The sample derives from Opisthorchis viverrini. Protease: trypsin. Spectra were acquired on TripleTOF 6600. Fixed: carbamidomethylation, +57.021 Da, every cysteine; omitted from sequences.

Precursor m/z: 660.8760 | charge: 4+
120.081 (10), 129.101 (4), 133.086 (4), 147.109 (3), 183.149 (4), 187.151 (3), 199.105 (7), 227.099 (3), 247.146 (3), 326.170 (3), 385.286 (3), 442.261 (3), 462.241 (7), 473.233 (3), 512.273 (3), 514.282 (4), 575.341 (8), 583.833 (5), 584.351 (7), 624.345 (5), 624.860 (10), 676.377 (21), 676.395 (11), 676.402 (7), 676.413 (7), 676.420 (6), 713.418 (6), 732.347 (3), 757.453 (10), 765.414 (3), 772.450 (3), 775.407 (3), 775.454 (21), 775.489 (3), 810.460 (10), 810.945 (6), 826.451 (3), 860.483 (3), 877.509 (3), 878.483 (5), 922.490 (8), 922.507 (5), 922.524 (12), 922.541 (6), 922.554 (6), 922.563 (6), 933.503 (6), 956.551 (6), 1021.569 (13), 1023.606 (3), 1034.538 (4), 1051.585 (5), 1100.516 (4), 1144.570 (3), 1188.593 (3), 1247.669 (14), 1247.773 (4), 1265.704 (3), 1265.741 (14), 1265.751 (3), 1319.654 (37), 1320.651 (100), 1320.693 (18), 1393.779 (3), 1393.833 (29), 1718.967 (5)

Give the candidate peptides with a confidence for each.
LTKPSSVKDPIVQPEVFVTLSDLK
Confidence in the match: near certain, 99%

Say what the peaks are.
120.081 imm F; 129.101 y1-18; 147.109 y1; 187.151 a2; 326.170 internal DPI; 462.241 y4; 473.233 internal PEVF; 575.341 y5; 583.833 b11^2; 624.345 y11^2; 624.860 b12-17^2; 676.377 y18^3; 676.395 y6; 713.418 b7; 757.453 y7-18; 775.454 y7; 810.460 b15^2; 922.524 y8; 933.503 b17^2; 956.551 b9; 1021.569 y9; 1247.669 y11; 1247.773 b12-18; 1265.751 b12; 1393.779 b13; 1718.967 b16

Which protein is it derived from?
Lysosome-associated membrane glycoprotein 5 (X801_09541, A0A1S8WJP4), residues 204 to 227 (shared; other genes: 1).

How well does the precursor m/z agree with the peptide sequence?
The calculated value is m/z 660.8769, and the resulting error is -1.4 ppm.

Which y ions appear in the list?
y1, y4, y5, y6, y7, y8, y9, y11 and y18.